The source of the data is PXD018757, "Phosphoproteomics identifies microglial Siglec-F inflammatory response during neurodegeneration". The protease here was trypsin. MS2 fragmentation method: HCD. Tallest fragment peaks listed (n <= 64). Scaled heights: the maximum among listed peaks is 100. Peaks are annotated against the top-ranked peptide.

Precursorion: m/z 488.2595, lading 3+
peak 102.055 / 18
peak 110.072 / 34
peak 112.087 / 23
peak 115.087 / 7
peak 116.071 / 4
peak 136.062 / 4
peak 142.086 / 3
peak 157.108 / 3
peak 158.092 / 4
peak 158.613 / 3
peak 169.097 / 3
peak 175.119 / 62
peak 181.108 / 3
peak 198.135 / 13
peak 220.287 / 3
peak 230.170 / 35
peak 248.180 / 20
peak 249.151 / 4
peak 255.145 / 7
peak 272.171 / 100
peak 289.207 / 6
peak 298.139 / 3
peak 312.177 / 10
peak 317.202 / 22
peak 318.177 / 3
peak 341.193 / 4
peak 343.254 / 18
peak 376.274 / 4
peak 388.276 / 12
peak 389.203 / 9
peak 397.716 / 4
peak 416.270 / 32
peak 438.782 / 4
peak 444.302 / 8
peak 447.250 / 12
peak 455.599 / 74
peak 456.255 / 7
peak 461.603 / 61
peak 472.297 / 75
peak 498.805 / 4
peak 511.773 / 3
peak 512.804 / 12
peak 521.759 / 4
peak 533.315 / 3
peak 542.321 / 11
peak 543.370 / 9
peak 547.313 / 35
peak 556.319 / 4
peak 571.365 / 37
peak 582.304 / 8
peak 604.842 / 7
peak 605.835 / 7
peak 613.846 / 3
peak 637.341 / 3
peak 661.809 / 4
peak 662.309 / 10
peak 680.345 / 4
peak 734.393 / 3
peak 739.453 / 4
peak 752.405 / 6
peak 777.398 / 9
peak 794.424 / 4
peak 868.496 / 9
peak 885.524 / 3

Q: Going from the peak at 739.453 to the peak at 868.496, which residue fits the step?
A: The gap amounts to 129.043; the matching residue is glutamate (E) at residue mass 129.043.

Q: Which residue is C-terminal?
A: Arginine [R].

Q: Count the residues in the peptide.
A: 10 residues in total.

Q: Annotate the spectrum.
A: 175.119 = y1+; 272.171 = y2+; 298.139 = y4++; 343.254 = b1+; 472.297 = b2+; 571.365 = b3+; 739.453 = b5+; 868.496 = b6+; 512.804 = b7++; 157.108 = y1-H2O+; 158.092 = y1-NH3+; 255.145 = y2-NH3+; 341.193 = y3-H3PO4+; 249.151 = y4-H3PO4++; 794.424 = y7-H3PO4+; 397.716 = y7-H3PO4++; 447.250 = y8-H3PO4++; 511.773 = y9-H3PO4++; 547.313 = b8-H3PO4++; 444.302 = a2+; 543.370 = a3+; 455.599 = prec-H3PO4+++; 169.097 = int(PA); 102.055 = imm(E); 112.087 = imm(R-NH3); 230.170 = whole tag

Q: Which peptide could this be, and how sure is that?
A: (+229.16)-LEVPAERS(+79.97)PR [near certain, 99%]